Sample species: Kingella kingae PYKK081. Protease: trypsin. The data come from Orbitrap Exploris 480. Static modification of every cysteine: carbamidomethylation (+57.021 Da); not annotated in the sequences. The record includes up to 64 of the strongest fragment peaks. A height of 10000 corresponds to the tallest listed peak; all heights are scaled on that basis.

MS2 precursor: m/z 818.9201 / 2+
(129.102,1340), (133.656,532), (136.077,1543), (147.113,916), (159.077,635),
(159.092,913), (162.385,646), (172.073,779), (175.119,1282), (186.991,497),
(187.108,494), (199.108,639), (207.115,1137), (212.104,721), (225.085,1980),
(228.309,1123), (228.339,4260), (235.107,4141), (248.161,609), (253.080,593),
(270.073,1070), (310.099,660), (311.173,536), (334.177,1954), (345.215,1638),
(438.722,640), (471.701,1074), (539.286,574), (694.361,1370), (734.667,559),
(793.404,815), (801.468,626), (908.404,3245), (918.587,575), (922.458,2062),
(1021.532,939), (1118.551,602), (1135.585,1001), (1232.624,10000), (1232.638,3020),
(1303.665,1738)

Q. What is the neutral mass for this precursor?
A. Neutral mass = 2 × (m/z − 1.00728) = 1635.826 Da.

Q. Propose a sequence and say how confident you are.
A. YAVAPNVEVGAEYVR [confident]

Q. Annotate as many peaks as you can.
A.
m/z 136.077: imm Y
m/z 175.119: y1
m/z 207.115: a2
m/z 212.104: internal PN
m/z 235.107: b2
m/z 311.173: internal PNV
m/z 334.177: b3
m/z 539.286: internal PNVEV
m/z 694.361: y6
m/z 922.458: y8
m/z 1021.532: y9
m/z 1118.551: y10-NH3
m/z 1135.585: y10
m/z 1232.624: y11
m/z 1303.665: y12

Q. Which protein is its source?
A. Opacity protein and related surface antigens (NCTC10529_00437, A0AAX2J1R3), residues 144 to 158.